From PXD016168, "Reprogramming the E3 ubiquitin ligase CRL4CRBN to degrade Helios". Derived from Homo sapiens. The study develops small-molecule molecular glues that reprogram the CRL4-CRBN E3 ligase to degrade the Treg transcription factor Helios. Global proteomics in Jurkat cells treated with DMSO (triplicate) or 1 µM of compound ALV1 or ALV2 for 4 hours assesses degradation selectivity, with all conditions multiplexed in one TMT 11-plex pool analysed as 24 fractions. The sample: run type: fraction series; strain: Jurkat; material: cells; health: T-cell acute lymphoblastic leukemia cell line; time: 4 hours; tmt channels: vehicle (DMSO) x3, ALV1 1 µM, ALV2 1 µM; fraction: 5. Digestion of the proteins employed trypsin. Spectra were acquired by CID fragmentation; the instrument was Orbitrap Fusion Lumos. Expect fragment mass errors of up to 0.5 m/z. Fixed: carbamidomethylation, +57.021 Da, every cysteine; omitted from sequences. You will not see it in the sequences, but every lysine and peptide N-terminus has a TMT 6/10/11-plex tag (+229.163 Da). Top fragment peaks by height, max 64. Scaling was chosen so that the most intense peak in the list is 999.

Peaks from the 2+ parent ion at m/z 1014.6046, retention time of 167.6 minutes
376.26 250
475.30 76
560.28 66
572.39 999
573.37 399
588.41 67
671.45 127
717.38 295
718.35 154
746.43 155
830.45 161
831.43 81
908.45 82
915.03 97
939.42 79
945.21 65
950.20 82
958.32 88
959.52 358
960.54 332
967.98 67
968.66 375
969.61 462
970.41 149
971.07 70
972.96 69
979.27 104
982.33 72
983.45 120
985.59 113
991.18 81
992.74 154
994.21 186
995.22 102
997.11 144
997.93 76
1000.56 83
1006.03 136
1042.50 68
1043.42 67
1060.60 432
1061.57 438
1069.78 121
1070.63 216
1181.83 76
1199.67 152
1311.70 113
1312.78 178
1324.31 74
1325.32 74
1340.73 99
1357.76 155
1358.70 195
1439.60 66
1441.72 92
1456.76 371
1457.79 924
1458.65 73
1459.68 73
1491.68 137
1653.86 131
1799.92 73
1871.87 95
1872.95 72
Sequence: STGLELETPSLVPVK
Est. probability: 0.99
Elemental formula: C86[13C]8H160N18[15N]2O28
Theoretical neutral mass: 2027.1920 Da
Precursor mass error: +1.3 ppm
Bond coverage: 8 of 14
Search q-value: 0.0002
Source protein: Serine/threonine-protein phosphatase 1 regulatory subunit 10 (PPP1R10, Q96QC0)
Position in protein: 210-224
Protein's organism: Homo sapiens
Neutral mass: 2027.195 Da
Stretches of unproven order: S1-L4, P9-L11, P13-V14
Annotated peaks: y3 = 572.39, b8 = 1060.60, y3 iso1 = 573.37, y7 = 968.66, b12 = 1456.76, b7 = 959.52, b5 = 717.38, y1 = 376.26, b6 = 830.45, b11 = 1357.76, b5 iso1 = 718.35, y4 = 671.45, y8 = 1069.78, y10 = 1311.70, b6 iso1 = 831.43, y9-17 = 1181.83, b8-18 = 1042.50, b4 = 588.41, a4 = 560.28